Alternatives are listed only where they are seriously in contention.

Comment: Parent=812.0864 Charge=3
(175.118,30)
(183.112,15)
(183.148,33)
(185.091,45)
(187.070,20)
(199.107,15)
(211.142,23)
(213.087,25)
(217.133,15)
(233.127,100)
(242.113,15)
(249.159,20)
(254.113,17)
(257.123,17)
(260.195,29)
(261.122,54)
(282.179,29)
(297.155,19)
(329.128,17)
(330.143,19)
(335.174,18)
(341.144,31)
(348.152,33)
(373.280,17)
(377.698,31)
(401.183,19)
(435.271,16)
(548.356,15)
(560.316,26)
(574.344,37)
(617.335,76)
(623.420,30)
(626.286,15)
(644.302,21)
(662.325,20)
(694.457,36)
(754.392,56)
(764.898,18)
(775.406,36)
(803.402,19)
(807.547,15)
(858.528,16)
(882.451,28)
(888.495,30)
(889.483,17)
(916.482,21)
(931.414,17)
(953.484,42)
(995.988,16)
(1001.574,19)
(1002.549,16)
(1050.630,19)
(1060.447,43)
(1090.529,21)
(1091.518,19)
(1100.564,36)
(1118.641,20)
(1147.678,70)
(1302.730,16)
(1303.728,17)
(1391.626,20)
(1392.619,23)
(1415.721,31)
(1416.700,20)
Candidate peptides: {"SPSGPFATGEELNPDQIAHLILK": 0.99}
Elemental formula: C109H172N28O35
Calculated monoisotopic mass: 2433.2540 Da
Matched intensity: 29%
Backbone bonds with an ion: 11 of 22
Source protein: HD/PDEase domain-containing protein (NITMOv2_3545, A0A0K2GH56)
Residues: 164-186
Taxon: Nitrospira moscoviensis
Interpreted peaks: 1147.678 = y10, 185.091 = b2, 1060.447 = b11, 574.344 = y10^2, 694.457 = y6, 341.144 = int(PDQ), 623.420 = y5, 260.195 = y2, 644.302 = b7, 662.325 = int(PDQIAH), 1050.630 = y9, 254.113 = b3-H2O, 931.414 = b10, 373.280 = y3, 435.271 = int(IAHL), 807.547 = y7, 626.286 = b7-H2O, 242.113 = int(PSG)

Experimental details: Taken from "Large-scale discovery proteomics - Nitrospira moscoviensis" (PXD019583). Taxonomy: Nitrospira moscoviensis. Proteins were proteolysed with trypsin. Spectra were acquired on Q Exactive.